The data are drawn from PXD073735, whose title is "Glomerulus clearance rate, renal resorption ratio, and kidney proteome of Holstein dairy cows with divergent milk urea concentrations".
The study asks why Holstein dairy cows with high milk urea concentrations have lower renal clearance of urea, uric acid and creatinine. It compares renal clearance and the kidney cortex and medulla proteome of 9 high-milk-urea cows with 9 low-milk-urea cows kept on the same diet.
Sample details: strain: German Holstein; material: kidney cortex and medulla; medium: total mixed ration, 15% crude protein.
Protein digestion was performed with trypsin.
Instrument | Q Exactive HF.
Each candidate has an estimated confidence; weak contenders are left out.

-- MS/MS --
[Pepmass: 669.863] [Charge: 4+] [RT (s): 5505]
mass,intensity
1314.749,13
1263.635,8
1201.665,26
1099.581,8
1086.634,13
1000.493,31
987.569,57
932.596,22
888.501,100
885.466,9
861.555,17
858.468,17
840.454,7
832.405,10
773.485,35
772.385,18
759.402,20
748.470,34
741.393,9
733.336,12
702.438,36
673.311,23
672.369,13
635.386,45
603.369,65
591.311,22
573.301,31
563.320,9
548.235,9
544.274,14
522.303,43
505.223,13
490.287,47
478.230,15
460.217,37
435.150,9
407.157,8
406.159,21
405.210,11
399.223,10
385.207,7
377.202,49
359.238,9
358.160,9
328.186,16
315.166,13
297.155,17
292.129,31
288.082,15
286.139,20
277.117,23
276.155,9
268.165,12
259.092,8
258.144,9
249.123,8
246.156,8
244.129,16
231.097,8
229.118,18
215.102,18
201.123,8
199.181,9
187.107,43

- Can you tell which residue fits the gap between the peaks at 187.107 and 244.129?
  The gap equals 57.022 and corresponds to glycine (G), which has a residue mass of 57.021.

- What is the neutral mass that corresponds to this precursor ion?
  2675.423 Da, obtained as 4 × (m/z − 1.00728).

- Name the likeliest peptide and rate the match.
  SVGAYLPAVFEEVLDVVDAVILTEK, very strong

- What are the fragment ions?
  276.155 is y2 | 377.202 is y3 | 490.287 is y4 | 603.369 is y5 | 702.438 is y6 | 888.501 is y8 | 987.569 is y9 | 1086.634 is y10 | 1201.665 is y11 | 1314.749 is y12 | 187.107 is b2 | 244.129 is b3 | 315.166 is b4 | 478.230 is b5 | 591.311 is b6 | 759.402 is b8 | 858.468 is b9 | 258.144 is y2-H2O | 297.155 is b4-H2O | 460.217 is b5-H2O | 573.301 is b6-H2O | 741.393 is b8-H2O | 840.454 is b9-H2O | 563.320 is a6 | 201.123 is int(EV-CO) | 215.102 is int(DV) | 229.118 is int(EV) | 231.097 is int(TE) | 249.123 is int(FE-CO) | 259.092 is int(EE) | 268.165 is int(PAV) | 277.117 is int(FE) | 286.139 is int(VDA) | 292.129 is int(GAY) | 328.186 is int(VLD) | 358.160 is int(EEV) | 385.207 is int(VVDA) | 399.223 is int(DAVI) | 405.210 is int(GAYL) | 406.159 is int(FEE) | 544.274 is int(PAVFE)

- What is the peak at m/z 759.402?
  The ion b8 accounts for m/z 759.402: the first 8 residues (SVGAYLPA), charge 1+.

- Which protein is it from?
  Major vault protein (MVP, Q3SYU9), residues 200 to 224.